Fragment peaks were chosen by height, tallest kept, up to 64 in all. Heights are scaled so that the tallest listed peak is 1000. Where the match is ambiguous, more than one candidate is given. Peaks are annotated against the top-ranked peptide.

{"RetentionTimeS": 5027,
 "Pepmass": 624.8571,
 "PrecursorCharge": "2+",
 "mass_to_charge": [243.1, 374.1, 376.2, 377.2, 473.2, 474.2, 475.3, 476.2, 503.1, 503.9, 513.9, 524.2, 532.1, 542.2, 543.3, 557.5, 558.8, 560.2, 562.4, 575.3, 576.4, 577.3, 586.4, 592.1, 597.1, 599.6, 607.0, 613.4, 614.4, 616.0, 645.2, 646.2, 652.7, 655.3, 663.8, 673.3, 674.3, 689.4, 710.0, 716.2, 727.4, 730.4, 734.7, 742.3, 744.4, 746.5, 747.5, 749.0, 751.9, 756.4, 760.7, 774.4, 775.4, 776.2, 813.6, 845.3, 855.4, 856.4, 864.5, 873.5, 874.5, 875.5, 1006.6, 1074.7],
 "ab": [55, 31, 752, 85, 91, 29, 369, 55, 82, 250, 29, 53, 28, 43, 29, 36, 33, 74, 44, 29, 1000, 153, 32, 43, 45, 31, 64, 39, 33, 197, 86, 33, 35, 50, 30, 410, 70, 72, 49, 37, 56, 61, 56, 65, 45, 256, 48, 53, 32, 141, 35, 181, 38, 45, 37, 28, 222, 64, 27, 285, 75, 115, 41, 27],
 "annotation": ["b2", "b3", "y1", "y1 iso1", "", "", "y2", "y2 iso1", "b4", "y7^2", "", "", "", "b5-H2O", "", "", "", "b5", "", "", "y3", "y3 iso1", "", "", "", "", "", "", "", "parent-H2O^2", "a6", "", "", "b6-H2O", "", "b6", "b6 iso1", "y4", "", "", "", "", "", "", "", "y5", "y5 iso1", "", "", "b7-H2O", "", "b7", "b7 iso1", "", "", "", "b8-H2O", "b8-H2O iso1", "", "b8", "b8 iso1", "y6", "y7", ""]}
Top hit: LEMEGITVK(tmt) (confident)
Formula: C52[13C]4H98N11[15N]O17S; Mass error: -0.1 ppm; Bond coverage: 7 of 8; From protein: Probable ATP-dependent RNA helicase DDX46 (DDX46, Q7L014); Position in protein: 355-363; Species: Homo sapiens; Precursor neutral mass: 1247.700 Da; Order not shown by the fragments: L1-E2

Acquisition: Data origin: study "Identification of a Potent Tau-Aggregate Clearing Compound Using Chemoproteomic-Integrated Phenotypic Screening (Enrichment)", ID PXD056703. Sample source (organism): Homo sapiens. Conditions of this sample: strain: SH-SY5Y; material: cell lysate; extract: streptavidin enrichment of probe-labelled proteins. The digesting enzyme was trypsin. The peptide ions were fragmented by CID; the mass spectrometer was Orbitrap Fusion Lumos. Fragments were measured at unit resolution, so match them within 0.5 m/z.